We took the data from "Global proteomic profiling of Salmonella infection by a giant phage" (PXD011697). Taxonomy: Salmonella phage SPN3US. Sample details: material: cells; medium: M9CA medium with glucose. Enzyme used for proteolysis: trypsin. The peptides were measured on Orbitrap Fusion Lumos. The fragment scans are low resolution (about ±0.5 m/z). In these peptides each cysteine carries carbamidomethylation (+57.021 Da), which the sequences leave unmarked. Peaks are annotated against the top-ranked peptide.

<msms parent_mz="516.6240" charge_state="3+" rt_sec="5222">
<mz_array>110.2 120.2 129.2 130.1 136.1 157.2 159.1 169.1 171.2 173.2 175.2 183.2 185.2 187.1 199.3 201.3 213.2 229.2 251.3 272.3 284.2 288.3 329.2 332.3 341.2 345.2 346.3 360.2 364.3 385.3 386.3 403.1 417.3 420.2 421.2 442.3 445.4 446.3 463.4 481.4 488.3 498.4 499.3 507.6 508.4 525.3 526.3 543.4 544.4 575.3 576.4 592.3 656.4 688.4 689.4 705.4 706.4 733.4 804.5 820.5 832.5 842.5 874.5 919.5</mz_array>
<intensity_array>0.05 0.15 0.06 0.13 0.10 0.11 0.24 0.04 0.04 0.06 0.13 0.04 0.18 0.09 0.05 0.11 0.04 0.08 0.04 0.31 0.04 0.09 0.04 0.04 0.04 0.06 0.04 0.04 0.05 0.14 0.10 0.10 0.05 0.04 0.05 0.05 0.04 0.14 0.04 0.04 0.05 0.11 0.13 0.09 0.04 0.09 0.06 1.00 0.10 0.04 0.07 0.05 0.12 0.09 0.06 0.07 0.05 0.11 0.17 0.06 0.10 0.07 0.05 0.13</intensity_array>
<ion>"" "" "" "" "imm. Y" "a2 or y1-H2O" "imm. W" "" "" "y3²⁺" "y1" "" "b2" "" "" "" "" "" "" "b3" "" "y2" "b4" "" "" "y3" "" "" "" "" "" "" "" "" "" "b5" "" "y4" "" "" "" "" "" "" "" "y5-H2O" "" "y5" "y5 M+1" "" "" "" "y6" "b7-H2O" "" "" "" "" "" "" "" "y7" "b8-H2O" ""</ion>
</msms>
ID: LASGLYTWLPTGLR
How sure: near certain
Could also be: none in contention
Chemical formula: C73H114N18O19 | Calculated monoisotopic mass: 1546.8508 Da | Precursor mass error: -0.4 ppm | Explained intensity: 49% | Bonds covered: 11 of 13 | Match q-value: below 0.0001 | Measured neutral mass: 1546.850 Da